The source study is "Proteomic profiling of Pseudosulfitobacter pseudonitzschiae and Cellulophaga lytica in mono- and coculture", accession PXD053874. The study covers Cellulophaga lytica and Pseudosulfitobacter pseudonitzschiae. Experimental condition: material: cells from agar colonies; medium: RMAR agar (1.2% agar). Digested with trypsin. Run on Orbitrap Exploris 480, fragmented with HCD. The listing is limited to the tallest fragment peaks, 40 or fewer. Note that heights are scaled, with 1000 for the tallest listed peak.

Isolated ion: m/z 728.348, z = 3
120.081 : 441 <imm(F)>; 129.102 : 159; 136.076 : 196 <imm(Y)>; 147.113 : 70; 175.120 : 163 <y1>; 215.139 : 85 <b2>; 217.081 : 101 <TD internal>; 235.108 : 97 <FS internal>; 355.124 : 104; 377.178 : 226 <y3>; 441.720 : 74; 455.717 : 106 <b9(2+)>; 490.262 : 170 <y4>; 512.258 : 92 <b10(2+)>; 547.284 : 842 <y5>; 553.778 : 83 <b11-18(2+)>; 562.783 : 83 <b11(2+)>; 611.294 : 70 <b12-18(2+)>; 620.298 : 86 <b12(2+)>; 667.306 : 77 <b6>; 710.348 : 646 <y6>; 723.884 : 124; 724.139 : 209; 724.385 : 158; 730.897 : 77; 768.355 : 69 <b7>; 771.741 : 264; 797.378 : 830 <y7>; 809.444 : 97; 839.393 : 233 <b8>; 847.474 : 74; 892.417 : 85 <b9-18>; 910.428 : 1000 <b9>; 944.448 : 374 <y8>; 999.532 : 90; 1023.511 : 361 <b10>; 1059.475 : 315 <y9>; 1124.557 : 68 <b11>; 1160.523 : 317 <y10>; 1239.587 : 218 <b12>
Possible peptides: {"LTGEHETAAITDFSYGISDR": 0.99}
Modifications: none; Calculated mass: 2182.0178 Da; Explained intensity: 83%; Order not fixed by the main ion series: L1-T2, G3-E6, S18-D19